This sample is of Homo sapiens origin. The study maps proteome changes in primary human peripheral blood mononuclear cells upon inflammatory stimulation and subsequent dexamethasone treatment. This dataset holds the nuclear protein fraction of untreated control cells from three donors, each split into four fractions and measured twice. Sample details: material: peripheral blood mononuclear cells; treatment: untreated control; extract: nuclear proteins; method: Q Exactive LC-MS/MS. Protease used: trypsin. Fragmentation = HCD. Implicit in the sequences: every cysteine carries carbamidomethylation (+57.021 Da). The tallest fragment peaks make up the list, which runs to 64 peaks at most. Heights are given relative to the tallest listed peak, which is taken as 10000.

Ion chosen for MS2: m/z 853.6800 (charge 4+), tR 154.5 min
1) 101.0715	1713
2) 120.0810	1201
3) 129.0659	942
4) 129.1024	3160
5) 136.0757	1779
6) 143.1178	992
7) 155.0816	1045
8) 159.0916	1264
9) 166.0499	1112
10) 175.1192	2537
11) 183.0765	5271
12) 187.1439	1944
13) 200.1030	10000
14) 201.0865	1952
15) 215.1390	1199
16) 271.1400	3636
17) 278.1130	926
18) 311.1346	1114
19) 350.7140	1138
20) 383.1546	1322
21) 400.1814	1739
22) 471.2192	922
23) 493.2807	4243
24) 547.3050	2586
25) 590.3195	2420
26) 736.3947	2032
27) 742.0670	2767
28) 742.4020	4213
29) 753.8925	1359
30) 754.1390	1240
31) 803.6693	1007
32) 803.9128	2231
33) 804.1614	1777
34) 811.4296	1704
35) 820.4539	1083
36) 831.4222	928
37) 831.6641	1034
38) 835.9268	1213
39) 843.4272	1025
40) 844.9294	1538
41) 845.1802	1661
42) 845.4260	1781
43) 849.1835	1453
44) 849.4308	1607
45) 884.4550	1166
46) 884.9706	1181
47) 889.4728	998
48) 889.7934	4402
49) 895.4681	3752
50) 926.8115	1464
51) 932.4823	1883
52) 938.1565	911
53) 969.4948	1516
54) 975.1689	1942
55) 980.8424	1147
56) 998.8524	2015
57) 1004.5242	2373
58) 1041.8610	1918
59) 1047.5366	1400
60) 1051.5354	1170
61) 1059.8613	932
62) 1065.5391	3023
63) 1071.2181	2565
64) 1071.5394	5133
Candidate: AQAEAQQ(+0.98)PTFDALRDELRGAQEVGERLQQR
Probability correct: 40%
Also possible: AQAEAQ(+0.98)QPTFDALRDELRGAQEVGERLQQR (40%); AQAEAQQPTFDALRDELRGAQEVGERLQQR at M+1 (5%)
Source protein: Plectin (PLEC, Q15149); Taxon: Homo sapiens
Explained peaks for the leading candidate: 175.1192 is y1 | 350.7140 is y5^2+ | 493.2807 is y8^2+ | 820.4539 is y14^2+ | 547.3050 is y14^3+ | 884.9706 is y15^2+ | 590.3195 is y15^3+ | 742.0670 is y19^3+ | 895.4681 is y23^3+ | 1071.5394 is y28^3+ | 835.9268 is y29^4+ | 200.1030 is b2 | 271.1400 is b3 | 400.1814 is b4 | 471.2192 is b5 | 183.0765 is b2-NH3 | 383.1546 is b4-NH3 | 849.1835 is prec-H2O^4+ | 849.4308 is prec-NH3^4+ | 129.0659 is int(GA) | 201.0865 is int(AE) | 101.0715 is immonium Q | 120.0810 is immonium F | 742.4020 is y19^3+ 13C